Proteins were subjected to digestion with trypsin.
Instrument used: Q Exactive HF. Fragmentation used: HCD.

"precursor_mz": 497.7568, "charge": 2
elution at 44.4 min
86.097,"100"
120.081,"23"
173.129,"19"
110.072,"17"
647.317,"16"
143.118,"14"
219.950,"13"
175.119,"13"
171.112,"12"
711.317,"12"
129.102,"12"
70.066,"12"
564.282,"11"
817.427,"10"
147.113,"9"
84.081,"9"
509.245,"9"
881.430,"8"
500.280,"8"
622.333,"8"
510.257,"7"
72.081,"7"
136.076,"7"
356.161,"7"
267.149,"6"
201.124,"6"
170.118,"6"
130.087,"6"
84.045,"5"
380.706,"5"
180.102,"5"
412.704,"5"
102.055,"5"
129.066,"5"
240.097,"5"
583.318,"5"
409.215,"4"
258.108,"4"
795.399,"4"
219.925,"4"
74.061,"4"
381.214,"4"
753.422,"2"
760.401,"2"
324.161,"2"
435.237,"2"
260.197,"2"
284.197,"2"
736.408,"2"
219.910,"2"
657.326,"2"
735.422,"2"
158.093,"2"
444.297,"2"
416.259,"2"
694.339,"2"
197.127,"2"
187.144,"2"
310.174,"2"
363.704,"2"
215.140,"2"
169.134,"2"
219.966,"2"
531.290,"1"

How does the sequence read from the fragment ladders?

For the precursor at m/z 497.7568 in charge state 2+, the neutral mass is 993.499 Da.

The y ions, taken from the C-terminus, build up from water plus a proton (19.018):
y1 175.119: +156.101 = R
y3 435.237: +260.118 = a gap (could be L/I + M(+15.99), or P + Y, in either order)
y4 564.282: +129.045 = E
y5 711.317: +147.035 = M(+15.99)
y7 881.430: +170.113 = a gap (could be A + V, or G + L/I, in either order)
Last y -> MH+ (whole peptide): 113.08 = L/I

The b-ion series, read from the N-terminus, with a start of 1.007 (one proton):
b2 171.112: +170.105 = a gap (could be A + V, or G + L/I, in either order)
b3 284.197: +113.085 = L/I

From b 171.112, y 881.430 and the neutral mass: 57.03 = G

Together the steps give LGLM[+15.9949]E{260.118}R, with each open stretch written as its mass. Any L could be I.

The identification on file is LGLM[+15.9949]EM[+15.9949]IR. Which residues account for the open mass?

260.118 Da is M[+15.9949]I, whose residues add up to 260.119.
The whole peptide comes to 993.499 Da, against 993.499 measured.

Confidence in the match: firm
Peaks accounted for:
175.119 y1
435.237 y3
564.282 y4
711.317 y5
356.161 y5²⁺
412.704 y6²⁺
881.430 y7
171.112 b2
284.197 b3
158.093 y1-NH3
500.280 y4-CH4SO
647.317 y5-CH4SO
324.161 y5-CH4SO²⁺
760.401 y6-CH4SO
380.706 y6-CH4SO²⁺
817.427 y7-CH4SO
143.118 a2
84.045 immonium E-H2O
86.097 immonium L/I
102.055 immonium E